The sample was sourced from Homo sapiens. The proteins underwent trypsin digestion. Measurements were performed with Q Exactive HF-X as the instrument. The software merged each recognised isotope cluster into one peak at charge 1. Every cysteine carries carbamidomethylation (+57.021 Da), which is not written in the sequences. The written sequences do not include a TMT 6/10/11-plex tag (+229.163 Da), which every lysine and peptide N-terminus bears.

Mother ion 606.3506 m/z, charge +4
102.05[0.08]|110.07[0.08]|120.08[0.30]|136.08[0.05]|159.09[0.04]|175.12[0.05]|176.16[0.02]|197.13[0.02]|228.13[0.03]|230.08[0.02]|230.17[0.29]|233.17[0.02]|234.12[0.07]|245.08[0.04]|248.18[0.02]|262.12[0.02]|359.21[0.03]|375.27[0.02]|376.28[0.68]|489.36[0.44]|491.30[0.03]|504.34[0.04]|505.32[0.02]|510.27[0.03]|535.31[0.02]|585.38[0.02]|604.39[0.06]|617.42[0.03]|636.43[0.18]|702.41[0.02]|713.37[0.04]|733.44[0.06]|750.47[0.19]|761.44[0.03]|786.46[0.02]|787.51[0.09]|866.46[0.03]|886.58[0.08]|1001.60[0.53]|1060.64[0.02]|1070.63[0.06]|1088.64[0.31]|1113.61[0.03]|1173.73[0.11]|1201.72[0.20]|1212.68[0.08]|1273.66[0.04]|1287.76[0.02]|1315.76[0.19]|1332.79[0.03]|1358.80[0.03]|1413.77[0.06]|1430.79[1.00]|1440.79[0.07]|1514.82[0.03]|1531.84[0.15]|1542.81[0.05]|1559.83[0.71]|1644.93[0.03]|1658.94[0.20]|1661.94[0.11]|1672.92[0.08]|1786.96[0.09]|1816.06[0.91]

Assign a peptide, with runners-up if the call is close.
EAKVDSLNDEINFLK
Confidence: 0.99

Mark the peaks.
102.05,immonium E
120.08,immonium F
228.13,int(LN)
230.08,int(ND)
230.17,intact tag
234.12,int(NF-CO)
245.08,int(DE)
262.12,int(NF)
359.21,b1
376.28,y1
489.36,y2
636.43,y3
733.44,y4-NH3
750.47,y4
787.51,b3
886.58,b4
1001.60,b5
1060.64,a6
1070.63,b6-H2O
1088.64,b6
1173.73,a7
1201.72,b7
1287.76,a8
1315.76,b8
1413.77,b9-NH3
1430.79,b9
1531.84,a10
1542.81,b10-NH3
1559.83,b10
1644.93,a11
1672.92,b11
1786.96,b12

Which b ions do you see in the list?
b1, b3, b4, b5, b6, b7, b8, b9, b10, b11 and b12.